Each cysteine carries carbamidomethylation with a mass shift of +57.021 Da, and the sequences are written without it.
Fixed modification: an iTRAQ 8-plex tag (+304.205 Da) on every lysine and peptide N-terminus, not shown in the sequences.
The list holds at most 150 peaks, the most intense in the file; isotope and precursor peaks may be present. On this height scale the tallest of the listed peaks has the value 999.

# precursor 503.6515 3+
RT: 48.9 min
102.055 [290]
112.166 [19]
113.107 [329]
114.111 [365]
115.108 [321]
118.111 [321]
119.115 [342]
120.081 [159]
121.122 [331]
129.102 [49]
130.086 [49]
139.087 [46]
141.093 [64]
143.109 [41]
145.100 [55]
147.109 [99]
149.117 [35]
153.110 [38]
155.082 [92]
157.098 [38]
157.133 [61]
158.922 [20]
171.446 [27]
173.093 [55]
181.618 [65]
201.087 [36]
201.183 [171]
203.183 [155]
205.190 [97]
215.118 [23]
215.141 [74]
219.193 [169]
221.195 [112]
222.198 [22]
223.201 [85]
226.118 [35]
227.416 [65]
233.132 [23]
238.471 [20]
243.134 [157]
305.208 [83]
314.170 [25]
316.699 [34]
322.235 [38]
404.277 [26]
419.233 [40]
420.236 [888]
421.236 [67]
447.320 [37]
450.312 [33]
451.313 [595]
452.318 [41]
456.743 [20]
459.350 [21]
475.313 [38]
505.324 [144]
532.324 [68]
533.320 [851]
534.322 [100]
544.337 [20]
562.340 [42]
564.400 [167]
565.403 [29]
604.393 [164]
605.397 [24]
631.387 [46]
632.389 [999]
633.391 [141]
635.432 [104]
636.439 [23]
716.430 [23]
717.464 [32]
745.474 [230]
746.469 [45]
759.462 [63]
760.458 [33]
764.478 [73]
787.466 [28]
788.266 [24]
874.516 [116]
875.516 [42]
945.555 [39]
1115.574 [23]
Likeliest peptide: DLVIEALK (confidence 99%)
Mods: only the fixed ones; Calculated monoisotopic mass: 1507.9435 Da; Precursor error: -7.2 ppm; Explained intensity: 73%; Backbone bonds with an ion: 7 of 7; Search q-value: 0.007
Annotation:
632.389 b3
420.236 b1
533.320 b2
451.313 y1
114.111 reporter
119.115 reporter
121.122 reporter
113.107 reporter
115.108 reporter
118.111 reporter
102.055 immonium E
745.474 b4
564.400 y2
604.393 a3
243.134 int. IE
505.324 a2
633.391 b3 M+1
874.516 b5
635.432 y3
534.322 b2 M+1
764.478 y4
421.236 b1 M+1
173.093 int. EA-28
746.469 y4-18
875.516 b5 M+1
452.318 y1 M+1
945.555 b6
201.087 int. EA
565.403 y2 M+1
314.170 int. IEA
605.397 a3 M+1
636.439 y3 M+1

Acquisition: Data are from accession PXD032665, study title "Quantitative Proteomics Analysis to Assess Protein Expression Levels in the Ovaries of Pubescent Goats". Sample: Capra hircus. Experimental condition: strain: Anhui white goat; material: ovary; itraq mix: prepubertal and pubertal ovaries. Proteolytic enzyme: trypsin. Instrument: Q Exactive HF.